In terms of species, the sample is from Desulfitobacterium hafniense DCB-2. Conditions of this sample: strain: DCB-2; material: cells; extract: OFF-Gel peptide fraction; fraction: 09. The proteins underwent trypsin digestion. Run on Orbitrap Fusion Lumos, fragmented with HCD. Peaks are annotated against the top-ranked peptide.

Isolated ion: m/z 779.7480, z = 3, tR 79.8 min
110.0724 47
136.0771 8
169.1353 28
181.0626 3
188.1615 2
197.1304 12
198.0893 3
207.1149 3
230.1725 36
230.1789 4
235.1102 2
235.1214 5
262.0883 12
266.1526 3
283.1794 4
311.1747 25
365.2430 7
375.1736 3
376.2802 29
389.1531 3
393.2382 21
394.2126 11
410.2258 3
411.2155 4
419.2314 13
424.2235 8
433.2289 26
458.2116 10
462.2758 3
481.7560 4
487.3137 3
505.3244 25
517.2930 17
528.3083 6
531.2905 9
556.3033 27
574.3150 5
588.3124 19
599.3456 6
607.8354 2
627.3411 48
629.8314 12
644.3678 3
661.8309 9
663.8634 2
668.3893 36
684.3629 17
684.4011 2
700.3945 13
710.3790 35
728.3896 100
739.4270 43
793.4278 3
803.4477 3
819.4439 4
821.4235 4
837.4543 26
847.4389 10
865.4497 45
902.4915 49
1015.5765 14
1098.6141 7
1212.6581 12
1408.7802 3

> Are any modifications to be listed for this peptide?
Yes, it has a TMT 6/10/11-plex tag on the N-terminus, oxidation on M9 and a TMT 6/10/11-plex tag on K15.

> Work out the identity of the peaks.
y1 +K[+229.1629] = 376.28; y2 +E = 505.32; y3 +Y = 668.39; y4 +A = 739.43; y5 +Y = 902.49; y6 +I = 1015.58; b1 +[+229.1629]-Y = 393.24; b2 +Y = 556.30; b3 +A = 627.34; b4 +T = 728.39; b5 +H = 865.45; b5²⁺ = 433.23; b6²⁺ +P = 481.76; b7²⁺ +V = 531.29; b8²⁺ +N = 588.31; b9²⁺ +M[+15.9949] = 661.83; y2-H2O = 487.31; y7-CH4SO = 1098.61; y8-CH4SO = 1212.66; y8-H2O²⁺ = 629.83; y10-CH4SO = 1408.78; b4-H2O = 710.38; b5-H2O = 847.44; b5-H2O²⁺ = 424.22; a1 = 365.24; a2 = 528.31; a3 = 599.35; a4 = 700.39; a5 = 837.45; internal PV-CO = 169.14; internal PV = 197.13; internal YA-CO = 207.11; internal YA = 235.11; internal HP = 235.12; internal NM[+15.9949] = 262.09; internal PVN = 311.17; internal NM[+15.9949]I = 375.17; internal PVNM[+15.9949] = 458.21; immonium H = 110.07; immonium Y = 136.08; whole tag = 230.17

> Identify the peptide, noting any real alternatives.
[+229.1629]-YYATHPVNM[+15.9949]IYAYEK[+229.1629]
Confidence: 99%

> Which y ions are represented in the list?
y1, y2, y3, y4, y5 and y6.

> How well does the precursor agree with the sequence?
The mass error is +13.0 ppm, as the calculated m/z is 779.7378.

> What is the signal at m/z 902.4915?
Peak m/z 902.4915 -> y5: the last 5 residues (YAYEK), charge 1+.

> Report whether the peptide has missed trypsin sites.
Missed sites: 0.